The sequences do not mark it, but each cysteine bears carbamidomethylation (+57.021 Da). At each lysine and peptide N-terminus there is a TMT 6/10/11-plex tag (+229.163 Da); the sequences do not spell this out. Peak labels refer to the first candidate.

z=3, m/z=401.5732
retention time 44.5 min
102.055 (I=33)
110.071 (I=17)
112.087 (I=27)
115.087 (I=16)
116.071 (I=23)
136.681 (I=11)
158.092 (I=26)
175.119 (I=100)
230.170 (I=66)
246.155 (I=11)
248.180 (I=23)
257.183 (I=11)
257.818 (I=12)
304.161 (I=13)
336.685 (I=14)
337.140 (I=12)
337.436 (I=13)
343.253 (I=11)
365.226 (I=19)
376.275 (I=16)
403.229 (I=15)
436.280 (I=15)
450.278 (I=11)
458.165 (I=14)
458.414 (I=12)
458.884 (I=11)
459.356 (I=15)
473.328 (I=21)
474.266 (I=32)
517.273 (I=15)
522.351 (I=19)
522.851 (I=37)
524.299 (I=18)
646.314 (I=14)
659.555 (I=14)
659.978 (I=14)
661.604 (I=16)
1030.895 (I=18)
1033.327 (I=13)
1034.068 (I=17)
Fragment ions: 102.055 imm(E), 112.087 imm(R-NH3), 158.092 y1-NH3, 175.119 y1, 230.170 intact tag, 304.161 y2, 343.253 b1, 365.226 b4²⁺, 403.229 y3, 450.278 b6²⁺, 474.266 y4
Top candidate: LRTEAVER
Estimated probability: 99%
Molecular formula: C48[13C]4H92N15[15N]O16
Mass error: -0.3 ppm
Share of listed intensity explained: 43%
Bond coverage: 5 of 7
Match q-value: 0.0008
From protein: UBX domain-containing protein 6 (Ubxn6, Q99PL6)
Residues: 306-313
Measured neutral mass: 1201.698 Da
Residues the ladder does not order: R2-E4

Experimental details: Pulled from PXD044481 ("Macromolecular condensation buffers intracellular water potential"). Organism of origin: Mus musculus. Sample details: material: primary lung fibroblasts; tmt channels: control, hypoosmotic, hyperosmotic, low temperature, high temperature (duplicates) mixed in one run. Cleaved with trypsin. Acquisition: HCD on Q Exactive.